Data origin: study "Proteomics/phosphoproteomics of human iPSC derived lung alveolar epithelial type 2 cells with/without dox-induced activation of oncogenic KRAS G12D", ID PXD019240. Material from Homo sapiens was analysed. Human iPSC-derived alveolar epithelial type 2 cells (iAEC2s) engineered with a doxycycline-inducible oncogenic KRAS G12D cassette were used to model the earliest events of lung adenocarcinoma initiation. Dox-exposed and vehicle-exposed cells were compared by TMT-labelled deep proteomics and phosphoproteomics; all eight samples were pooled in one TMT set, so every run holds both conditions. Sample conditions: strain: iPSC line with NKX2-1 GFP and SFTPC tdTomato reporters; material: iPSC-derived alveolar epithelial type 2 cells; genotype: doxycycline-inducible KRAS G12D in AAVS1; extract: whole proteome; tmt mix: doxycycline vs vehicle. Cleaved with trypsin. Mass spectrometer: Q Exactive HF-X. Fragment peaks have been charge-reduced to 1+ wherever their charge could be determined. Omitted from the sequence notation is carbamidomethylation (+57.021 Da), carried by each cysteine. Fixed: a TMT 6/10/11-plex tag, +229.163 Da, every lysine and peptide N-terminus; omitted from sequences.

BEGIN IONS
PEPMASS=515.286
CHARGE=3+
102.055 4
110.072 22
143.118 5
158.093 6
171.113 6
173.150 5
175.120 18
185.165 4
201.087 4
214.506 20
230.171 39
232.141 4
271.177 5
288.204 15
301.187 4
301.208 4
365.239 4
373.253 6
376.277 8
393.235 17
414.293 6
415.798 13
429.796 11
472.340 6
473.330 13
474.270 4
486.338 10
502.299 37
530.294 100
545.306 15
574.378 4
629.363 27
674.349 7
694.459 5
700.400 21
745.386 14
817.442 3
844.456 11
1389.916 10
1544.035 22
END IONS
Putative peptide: YHVAVAEAGELR - near certain
Elemental formula: C66[13C]4H111N18[15N]O20
Monoisotopic mass: 1542.8357 Da
Explained intensity: 71%
Bonds covered: 10 of 11
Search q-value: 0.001
Protein: Protein bicaudal D homolog 2 (BICD2, Q8TD16)
Species: Homo sapiens
Fragment ions: 175.120 y1, 288.204 y2, 474.270 y4, 545.306 y5, 674.349 y6, 745.386 y7, 844.456 y8, 393.235 b1, 530.294 b2, 629.363 b3, 700.400 b4, 158.093 y1-NH3, 271.177 y2-NH3, 365.239 a1, 502.299 a2, 143.118 VA-CO internal, 171.113 VA internal, 201.087 AE internal, 102.055 Imm-E, 110.072 Imm-H, 230.171 whole tag